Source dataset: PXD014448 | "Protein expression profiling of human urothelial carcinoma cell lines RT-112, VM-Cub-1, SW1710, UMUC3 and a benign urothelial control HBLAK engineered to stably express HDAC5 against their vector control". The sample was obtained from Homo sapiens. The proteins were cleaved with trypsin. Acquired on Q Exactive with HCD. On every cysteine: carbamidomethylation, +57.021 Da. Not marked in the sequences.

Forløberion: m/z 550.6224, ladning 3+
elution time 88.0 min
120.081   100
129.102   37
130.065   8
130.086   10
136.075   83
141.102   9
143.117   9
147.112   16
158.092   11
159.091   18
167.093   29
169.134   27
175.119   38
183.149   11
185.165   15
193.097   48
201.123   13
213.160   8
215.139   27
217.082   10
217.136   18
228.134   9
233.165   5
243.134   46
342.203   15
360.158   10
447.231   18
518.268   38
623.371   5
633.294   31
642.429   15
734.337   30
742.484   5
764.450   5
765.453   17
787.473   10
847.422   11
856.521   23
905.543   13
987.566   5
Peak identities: 120.081 -> Imm-F; 158.092 -> y1-NH3; 175.119 -> y1; 185.165 -> int(VI-CO); 213.160 -> int(VI); 215.139 -> a2; 217.082 -> int(TD); 228.134 -> int(IN); 243.134 -> b2; 342.203 -> b3; 447.231 -> y4; 518.268 -> y5; 633.294 -> y6; 734.337 -> y7; 847.422 -> y8
Possible peptides:
#1 LEVINSFLTDASQGR (99%)
Modified residues: none
Chemical formula: C71H116N20O25
Calculated monoisotopic mass: 1648.8420 Da
Precursor error: +2.0 ppm
Bonds covered: 8 of 14
Residues whose order the peaks leave open: L1-E2, I4-F7, S12-G14